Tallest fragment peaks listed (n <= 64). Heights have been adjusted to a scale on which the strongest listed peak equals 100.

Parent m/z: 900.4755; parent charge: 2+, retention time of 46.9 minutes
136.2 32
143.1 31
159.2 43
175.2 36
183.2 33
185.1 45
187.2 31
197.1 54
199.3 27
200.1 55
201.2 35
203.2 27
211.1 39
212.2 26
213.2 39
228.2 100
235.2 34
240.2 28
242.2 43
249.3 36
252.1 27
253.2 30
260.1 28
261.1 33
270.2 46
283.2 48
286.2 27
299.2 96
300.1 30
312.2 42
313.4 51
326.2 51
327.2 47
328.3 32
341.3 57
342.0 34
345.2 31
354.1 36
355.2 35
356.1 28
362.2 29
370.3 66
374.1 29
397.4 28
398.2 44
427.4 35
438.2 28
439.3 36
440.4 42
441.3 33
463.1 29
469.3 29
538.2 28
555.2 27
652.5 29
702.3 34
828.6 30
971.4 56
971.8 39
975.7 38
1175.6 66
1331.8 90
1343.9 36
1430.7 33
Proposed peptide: NIAAVGVGFPATPLMEGR
Probability correct: 90%
PTMs: none
Molecular formula: C80H130N22O23S
Calculated mass: 1798.9400 Da
Matched intensity: 26%
Bonds covered: 8 of 17
From protein: serine C-palmitoyltransferase (411447, A0A7M7R526)
Position in protein: 483-500
Species: Apis mellifera
Precursor neutral mass: 1798.936 Da
Termini: one end was not made by the enzyme
Peak identities: 175.2 = y1 +R | 702.3 = y6 | 971.4 = y9 +PAT | 1175.6 = y11 +GF | 1331.8 = y13 +GV | 1430.7 = y14 +V | 228.2 = b2 +NI | 299.2 = b3 +A | 370.3 = b4 +A | 469.3 = b5 +V | 200.1 = a2

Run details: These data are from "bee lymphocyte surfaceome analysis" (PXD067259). organism=Apis mellifera. Sample details: material: hemocytes; extract: cell-surface tryptic shaving peptides. The peptides come from proteins digested with trypsin. Acquired on Orbitrap Exploris 240 with HCD. MS2 resolution: low (0.5 m/z tolerance).